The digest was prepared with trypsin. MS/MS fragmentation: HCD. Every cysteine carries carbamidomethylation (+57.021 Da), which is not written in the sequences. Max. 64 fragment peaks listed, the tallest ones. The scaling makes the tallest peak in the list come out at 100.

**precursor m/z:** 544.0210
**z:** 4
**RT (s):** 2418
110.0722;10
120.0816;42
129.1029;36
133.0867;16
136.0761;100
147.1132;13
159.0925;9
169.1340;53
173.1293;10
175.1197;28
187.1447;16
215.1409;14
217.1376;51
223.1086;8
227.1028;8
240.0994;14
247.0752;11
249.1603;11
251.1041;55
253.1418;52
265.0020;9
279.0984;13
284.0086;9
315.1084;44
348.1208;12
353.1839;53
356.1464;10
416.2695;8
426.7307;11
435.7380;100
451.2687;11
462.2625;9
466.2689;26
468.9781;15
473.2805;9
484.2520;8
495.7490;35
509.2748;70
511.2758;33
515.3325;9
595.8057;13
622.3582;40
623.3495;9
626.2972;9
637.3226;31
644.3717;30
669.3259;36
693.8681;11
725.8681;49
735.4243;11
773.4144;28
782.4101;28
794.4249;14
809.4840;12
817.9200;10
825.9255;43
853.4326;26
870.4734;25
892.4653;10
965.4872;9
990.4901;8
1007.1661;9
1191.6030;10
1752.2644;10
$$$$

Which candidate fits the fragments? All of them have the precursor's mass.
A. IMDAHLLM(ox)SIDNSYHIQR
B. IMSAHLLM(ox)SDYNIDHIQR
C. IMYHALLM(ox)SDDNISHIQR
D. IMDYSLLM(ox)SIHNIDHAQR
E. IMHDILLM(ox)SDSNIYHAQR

D = IMDYSLLM(ox)SIHNIDHAQR. The counts of b and y ions that match are 3 for A, 2 for B, 2 for C, 12 for D and 2 for E.

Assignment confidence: 0.99
Fragment annotation:
110.0722,imm H
136.0761,imm Y
175.1197,y1
217.1376,a2
484.2520,y12^3
495.7490,y8^2
511.2758,y4
595.8057,y10^2
626.2972,y5
637.3226,y11-CH4SO^2
669.3259,y11^2
693.8681,y12-CH4SO^2
725.8681,y12^2
782.4101,y13^2
825.9255,y14^2
853.4326,y7
990.4901,y8